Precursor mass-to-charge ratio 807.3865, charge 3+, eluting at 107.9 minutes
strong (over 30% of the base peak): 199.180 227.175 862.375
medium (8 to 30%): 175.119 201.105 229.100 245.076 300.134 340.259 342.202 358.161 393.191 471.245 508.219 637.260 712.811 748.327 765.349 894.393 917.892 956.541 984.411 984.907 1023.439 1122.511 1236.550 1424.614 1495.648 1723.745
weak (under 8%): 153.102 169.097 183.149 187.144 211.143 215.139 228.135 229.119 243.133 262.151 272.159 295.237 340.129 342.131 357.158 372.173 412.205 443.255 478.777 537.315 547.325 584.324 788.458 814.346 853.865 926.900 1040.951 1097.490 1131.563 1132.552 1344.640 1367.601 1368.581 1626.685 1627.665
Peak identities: 175.119 y1, 199.180 a2, 201.105 internal PM-CO, 227.175 b2, 229.100 internal PM, 229.119 internal LD, 245.076 internal DE, 262.151 y2, 340.259 b3, 342.131 internal DEP, 342.202 internal LLD, 357.158 internal PMAG, 358.161 internal LDE, 393.191 y3, 471.245 internal LLDE, 508.219 y4, 637.260 y5, 712.811 y12 2+, 748.327 y13 2+, 765.349 y6, 853.865 y15-NH3 2+, 862.375 y15 2+, 894.393 y7, 917.892 y16-H2O 2+, 926.900 y16 2+, 984.411 y17 2+, 984.907 y17 2+ iso1, 1023.439 y8, 1040.951 y18 2+, 1097.490 y19 2+, 1122.511 y9, 1236.550 y10, 1367.601 y11, 1424.614 y12, 1495.648 y13, 1626.685 y14, 1723.745 y15
Top candidate: LLLLDEPMAGMNVEEKEDMSR
Chance of being right: 0.99
Alternatives: nothing close
Modifications: none; Molecular formula: C101H170N26O36S3; Precursor mass error: -2.3 ppm; Bonds covered: 19 of 20; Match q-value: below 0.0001

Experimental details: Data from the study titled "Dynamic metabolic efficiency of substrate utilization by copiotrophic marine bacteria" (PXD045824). The study covers Alteromonas macleodii and Ruegeria pomeroyi DSS-3. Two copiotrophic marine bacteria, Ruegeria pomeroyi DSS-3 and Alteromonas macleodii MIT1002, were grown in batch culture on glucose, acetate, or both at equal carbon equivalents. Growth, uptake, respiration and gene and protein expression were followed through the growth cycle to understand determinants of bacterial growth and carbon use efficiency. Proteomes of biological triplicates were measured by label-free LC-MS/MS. Recorded for this sample: strain: DSS-3; material: cells; medium: glucose + acetate. The protease here was trypsin. The mass spectrometer was Orbitrap Fusion.